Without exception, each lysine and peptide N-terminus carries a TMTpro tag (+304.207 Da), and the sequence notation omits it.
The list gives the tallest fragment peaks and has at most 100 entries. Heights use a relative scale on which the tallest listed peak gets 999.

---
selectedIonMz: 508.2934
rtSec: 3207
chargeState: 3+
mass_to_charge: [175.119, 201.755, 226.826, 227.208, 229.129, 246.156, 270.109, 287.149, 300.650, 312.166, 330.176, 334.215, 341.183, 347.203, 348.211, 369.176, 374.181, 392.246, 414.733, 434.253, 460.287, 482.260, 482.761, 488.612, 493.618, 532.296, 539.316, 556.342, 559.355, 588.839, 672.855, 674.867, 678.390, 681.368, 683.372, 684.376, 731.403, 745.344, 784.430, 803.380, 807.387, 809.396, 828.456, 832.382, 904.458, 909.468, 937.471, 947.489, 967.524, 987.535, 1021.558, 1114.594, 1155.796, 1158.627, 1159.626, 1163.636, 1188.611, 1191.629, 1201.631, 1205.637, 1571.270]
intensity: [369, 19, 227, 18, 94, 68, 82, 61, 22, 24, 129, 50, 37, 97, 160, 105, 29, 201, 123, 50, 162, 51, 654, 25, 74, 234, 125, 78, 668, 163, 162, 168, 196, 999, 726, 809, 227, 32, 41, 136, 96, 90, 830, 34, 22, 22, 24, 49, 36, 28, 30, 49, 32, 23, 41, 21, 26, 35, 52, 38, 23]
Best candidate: SFRPGDVITAR 0.99
Formula: C61[13C]7H112N18[15N]2O19 | Calculated monoisotopic mass: 1521.8588 Da | Error: -0.3 ppm | Share of listed intensity explained: 52% | Bond coverage: 9 of 10 | Protein match: Aminopeptidase (B9G79_06505, A0A1Z3N6X9) | Position in protein: 339-349 | Residues whose order the peaks leave open: G5-D6
Fragment matches: 175.119 is y1 | 246.156 is y2 | 347.203 is y3 | 460.287 is y4 | 559.355 is y5 | 731.403 is y7 | 828.456 is y8 | 414.733 is y8++ | 392.246 is b1 | 539.316 is b2 | 348.211 is b3++ | 482.761 is b6++ | 532.296 is b7++ | 588.839 is b8++ | 229.129 is y2-NH3 | 330.176 is y3-NH3 | 967.524 is y9-NH3 | 1114.594 is y10-NH3 | 678.390 is b3-NH3 | 947.489 is b6-NH3 | 270.109 is int. PGD | 369.176 is int. PGDV | 482.260 is int. PGDVI

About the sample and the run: The sample originates from Bdellovibrio bacteriovorus HD100. Sample details: strain: HD100 and K-12 MG1655; material: cell pellet; genotype: wild type; medium: Ca/HEPES buffer. The peptides come from proteins digested with trypsin. The instrument was Orbitrap Fusion Lumos.